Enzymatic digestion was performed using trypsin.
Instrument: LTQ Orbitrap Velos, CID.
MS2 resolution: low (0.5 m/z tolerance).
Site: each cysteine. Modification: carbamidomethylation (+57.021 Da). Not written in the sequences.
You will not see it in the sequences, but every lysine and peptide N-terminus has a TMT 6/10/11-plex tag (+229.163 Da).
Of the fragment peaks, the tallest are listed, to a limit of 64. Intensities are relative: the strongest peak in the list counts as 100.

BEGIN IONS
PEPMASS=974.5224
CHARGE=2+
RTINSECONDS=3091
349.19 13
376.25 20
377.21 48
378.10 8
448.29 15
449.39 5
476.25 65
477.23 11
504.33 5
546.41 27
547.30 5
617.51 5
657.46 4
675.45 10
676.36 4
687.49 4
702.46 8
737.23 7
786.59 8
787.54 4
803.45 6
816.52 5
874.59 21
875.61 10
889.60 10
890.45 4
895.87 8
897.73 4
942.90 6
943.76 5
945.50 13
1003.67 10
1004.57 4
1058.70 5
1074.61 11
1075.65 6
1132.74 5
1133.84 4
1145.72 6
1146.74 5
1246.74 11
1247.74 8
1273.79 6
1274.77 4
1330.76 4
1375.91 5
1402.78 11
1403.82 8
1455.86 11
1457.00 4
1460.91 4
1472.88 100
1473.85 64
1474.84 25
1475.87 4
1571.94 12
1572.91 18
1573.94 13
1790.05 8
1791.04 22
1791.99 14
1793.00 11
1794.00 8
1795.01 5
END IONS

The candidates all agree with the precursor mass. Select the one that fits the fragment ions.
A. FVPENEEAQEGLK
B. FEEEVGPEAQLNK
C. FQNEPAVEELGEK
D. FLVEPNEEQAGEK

Answer: A (FVPENEEAQEGLK). b and y ions matched in the spectrum: 23 for A, 7 for B, 7 for C and 8 for D.

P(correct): 99%
Annotated peaks:
ion	m/z
a1	349.19
y1	376.25
b1	377.21
b1 13C	378.10
a2	448.29
b2	476.25
b2 13C	477.23
y3	546.41
y3 13C	547.30
y4-H2O	657.46
y4	675.45
y4 13C	676.36
b4	702.46
y11^2	737.23
y5	803.45
b5	816.52
y6	874.59
y6 13C	875.61
b6	945.50
y7	1003.67
y7 13C	1004.57
b7	1074.61
b7 13C	1075.65
y8	1132.74
y8 13C	1133.84
b8	1145.72
b8 13C	1146.74
y9	1246.74
y9 13C	1247.74
b9	1273.79
b9 13C	1274.77
y10	1375.91
b10	1402.78
b10 13C	1403.82
y11-NH3	1455.86
y11-NH3 13C	1457.00
y11	1472.88
y11 13C	1473.85
y12	1571.94
b12	1572.91
b12 13C	1573.94